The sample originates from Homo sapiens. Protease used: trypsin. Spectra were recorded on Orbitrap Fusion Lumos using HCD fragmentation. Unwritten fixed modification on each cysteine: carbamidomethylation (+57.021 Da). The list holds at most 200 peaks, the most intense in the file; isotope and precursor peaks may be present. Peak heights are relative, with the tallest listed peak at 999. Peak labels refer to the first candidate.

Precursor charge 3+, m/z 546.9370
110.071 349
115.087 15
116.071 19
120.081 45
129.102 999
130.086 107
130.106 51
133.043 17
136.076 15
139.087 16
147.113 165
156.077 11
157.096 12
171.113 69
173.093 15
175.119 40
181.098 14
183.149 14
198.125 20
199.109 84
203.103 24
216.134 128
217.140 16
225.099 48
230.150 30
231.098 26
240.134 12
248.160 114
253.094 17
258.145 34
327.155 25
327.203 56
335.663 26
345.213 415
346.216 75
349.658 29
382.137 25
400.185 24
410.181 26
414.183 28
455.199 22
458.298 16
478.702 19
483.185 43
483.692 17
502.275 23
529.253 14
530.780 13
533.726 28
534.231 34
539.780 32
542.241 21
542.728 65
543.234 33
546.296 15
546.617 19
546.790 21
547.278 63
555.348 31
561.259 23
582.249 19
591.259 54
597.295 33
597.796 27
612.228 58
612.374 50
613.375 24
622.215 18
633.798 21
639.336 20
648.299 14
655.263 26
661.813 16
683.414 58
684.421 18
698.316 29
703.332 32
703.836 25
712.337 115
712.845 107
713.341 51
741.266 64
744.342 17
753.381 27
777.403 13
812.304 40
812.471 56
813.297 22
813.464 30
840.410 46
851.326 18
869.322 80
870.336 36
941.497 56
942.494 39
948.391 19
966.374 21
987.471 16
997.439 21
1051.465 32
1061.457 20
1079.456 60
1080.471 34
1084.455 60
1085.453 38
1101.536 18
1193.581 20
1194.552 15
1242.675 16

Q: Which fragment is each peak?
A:
  147.113 y1
  248.160 y2
  345.213 y3
  458.298 y4
  555.348 y5
  612.374 y6
  683.414 y7
  941.497 y9
  539.780 y10^2
  1193.581 y11
  597.295 y11^2
  661.813 y12^2
  712.337 y13^2
  216.134 b2
  561.259 b5
  698.316 b6
  349.658 b6^2
  414.183 b7^2
  478.702 b8^2
  1084.455 b10
  542.728 b10^2
  591.259 b11^2
  129.102 y1-18
  130.086 y1-17
  230.150 y2-18
  116.071 y2-17^2
  327.203 y3-18
  530.780 y10-18^2
  703.332 y13-18^2
  198.125 b2-18
  199.109 b2-17
  533.726 b10-18^2
  582.249 b11-18^2
  203.103 TE-28 internal
  231.098 TE internal
  253.094 DH internal
  382.137 EDH internal
  483.185 TEDH internal
  110.071 Imm-H
  130.106 y1-18 iso1
  346.216 y3 iso1
  534.231 b10-18^2 iso1
  543.234 b10^2 iso1
  597.796 y11^2 iso1
  613.375 y6 iso1
  684.421 y7 iso1
  703.836 y13-18^2 iso1
  712.845 y13^2 iso1
  713.341 y13^2 iso2
  942.494 y9 iso1
  1085.453 b10 iso1

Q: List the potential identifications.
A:
1) SKTEDHEEAGPLPTK | confident
Probably mixed in: HSANMNFSNHNNVR (3+), giving y1 175.119, b2 225.099, b4 410.181, y4 502.275, y5 639.336, b6 655.263, y7 840.410, y8 987.471